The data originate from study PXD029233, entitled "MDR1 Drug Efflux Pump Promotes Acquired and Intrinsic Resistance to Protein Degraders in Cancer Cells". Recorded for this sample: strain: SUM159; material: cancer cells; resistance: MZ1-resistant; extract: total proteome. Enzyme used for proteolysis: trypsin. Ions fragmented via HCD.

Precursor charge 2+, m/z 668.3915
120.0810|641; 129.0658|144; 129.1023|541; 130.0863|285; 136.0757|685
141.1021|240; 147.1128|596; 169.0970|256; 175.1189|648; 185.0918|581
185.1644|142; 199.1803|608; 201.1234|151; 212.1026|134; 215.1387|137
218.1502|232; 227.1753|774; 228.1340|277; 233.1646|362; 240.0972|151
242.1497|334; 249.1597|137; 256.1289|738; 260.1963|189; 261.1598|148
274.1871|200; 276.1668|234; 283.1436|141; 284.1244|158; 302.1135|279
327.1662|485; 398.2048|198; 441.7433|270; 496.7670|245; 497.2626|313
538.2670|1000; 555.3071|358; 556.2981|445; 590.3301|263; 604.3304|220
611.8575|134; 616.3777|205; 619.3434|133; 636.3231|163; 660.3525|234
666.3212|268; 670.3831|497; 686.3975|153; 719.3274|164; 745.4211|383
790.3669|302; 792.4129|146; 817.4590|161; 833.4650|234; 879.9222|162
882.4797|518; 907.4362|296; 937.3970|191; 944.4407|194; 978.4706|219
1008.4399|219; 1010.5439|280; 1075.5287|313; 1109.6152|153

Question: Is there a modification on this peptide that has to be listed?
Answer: No, none.

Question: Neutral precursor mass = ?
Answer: With 1.00728 as the proton mass, (m/z − 1.00728) × 2 = 1334.768 Da.

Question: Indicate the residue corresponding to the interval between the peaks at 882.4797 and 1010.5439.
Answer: The distance between the peaks is 128.0642, which fits the residue mass of glutamine (Q), 128.0586.

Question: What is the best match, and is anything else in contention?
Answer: LLVQHEINTLR
How sure: confident, 99%

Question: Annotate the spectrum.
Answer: {"227.18": "b2", "175.12": "y1", "199.18": "a2", "882.48": "y7", "745.42": "y6", "555.31": "y9^2", "497.26": "y8-NH3^2", "1010.54": "y8", "441.74": "y7^2", "496.77": "y8-H2O^2", "616.38": "y5", "1109.62": "y9"}

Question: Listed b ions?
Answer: b2.

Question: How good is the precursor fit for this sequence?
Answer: A theoretical m/z of 668.3908 puts the error at +1.1 ppm.

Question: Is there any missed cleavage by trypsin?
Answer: None present.

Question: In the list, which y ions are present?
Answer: y1, y5, y6, y7, y8 and y9.